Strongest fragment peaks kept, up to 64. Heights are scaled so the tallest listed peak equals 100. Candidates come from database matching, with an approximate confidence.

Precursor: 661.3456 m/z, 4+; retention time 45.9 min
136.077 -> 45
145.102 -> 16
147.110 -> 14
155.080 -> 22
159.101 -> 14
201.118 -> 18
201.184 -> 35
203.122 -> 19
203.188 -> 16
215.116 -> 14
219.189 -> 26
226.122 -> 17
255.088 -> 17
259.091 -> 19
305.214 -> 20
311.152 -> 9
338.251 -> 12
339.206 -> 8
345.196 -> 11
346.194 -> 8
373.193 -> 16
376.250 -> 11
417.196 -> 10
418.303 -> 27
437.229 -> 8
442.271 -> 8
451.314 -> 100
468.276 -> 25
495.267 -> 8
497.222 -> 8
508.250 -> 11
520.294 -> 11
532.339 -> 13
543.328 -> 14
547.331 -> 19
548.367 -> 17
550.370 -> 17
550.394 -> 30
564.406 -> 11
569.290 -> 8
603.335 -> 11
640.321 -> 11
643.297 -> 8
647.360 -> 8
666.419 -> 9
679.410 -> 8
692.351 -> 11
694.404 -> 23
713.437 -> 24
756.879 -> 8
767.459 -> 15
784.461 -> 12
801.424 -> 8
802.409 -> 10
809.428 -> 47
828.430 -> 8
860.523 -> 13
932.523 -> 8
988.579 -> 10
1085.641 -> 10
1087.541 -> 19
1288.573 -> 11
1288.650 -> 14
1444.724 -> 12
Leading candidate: [+304.2054]-IEFDYDSNVGIPGAFYVK[+304.2054]
Confidence: confident
Also possible: n/a
Modified residues: an iTRAQ 8-plex tag on the N-terminus and an iTRAQ 8-plex tag on K18; Chemical formula: C110[13C]14H184N26[15N]2O35; Mass error: -13.5 ppm; Cleavages seen: 11 of 17; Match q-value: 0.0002; Measured neutral mass: 2641.353 Da; Order taken from the database: Y5-D6, S7-I11, G13-A14
Marked peaks: imm. Y (136.077), internal-PGA (226.122), cleaved tag (305.214), internal-IPGA (339.206), b1 (418.303), y1 (451.314), y7²⁺ (543.328), b2 (547.331), y2 (550.394), a3 (666.419), b3 (694.404), y3 (713.437), b4 (809.428), y4 (860.523), y6 (988.579), y7 (1085.641), b6 (1087.541)

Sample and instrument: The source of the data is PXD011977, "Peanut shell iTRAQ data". Species sampled: Arachis hypogaea. Sample details: run type: fraction series; material: shell; extract: high-pH reversed-phase peptide fraction; itraq channels: mixed treatment conditions. Proteolysis: trypsin. Instrument: TripleTOF 5600.